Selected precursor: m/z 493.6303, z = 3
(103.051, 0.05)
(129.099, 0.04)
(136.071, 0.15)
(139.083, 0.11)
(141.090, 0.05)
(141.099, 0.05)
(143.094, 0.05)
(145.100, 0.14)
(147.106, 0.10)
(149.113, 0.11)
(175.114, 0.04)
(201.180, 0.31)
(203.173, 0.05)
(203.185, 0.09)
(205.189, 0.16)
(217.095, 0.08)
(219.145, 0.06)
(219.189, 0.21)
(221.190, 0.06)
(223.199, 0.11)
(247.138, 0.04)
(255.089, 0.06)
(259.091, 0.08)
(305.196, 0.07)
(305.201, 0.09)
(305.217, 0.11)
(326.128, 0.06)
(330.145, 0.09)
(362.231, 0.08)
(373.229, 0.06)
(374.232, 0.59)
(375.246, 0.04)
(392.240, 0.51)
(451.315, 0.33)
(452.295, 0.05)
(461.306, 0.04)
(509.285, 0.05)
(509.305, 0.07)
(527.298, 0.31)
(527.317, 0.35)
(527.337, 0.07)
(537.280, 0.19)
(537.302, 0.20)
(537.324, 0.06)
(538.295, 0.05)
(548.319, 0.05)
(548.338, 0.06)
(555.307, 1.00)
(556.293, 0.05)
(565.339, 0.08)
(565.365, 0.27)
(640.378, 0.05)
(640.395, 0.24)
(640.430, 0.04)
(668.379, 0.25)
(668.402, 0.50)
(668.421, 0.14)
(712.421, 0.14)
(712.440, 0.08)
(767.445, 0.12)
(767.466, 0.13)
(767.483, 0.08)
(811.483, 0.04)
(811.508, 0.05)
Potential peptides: {"[iTRAQ8plex]-SYIVFNK[iTRAQ8plex]": 0.99}
PTMs: an iTRAQ 8-plex tag on the N-terminus and an iTRAQ 8-plex tag on K7
Error: -4.3 ppm
Explained intensity: 42%
Cleavages seen: 6 of 6
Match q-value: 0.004
Source protein: Alpha-carbonic anhydrase domain-containing protein (Ahy_A02g005624, A0A445E7P8)
Location: 68-74
Taxon: Arachis hypogaea
Observed mass: 1477.869 Da
Explained peaks: 555.307 = b2, 392.240 = b1, 668.402 = b3, 527.317 = a2, 451.315 = y1, 565.365 = y2, 640.395 = a3, 537.302 = b2-H2O, 712.421 = y3, 767.466 = b4, 548.338 = y2-NH3, 811.508 = y4

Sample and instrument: The sample analysed here came from Arachis hypogaea. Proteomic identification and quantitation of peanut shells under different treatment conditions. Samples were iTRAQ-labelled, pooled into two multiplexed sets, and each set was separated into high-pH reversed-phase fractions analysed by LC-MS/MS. Conditions of this sample: run type: fraction series; material: shell; extract: high-pH reversed-phase peptide fraction; itraq channels: mixed treatment conditions. Digestion enzyme: trypsin. Analysis was carried out on TripleTOF 5600.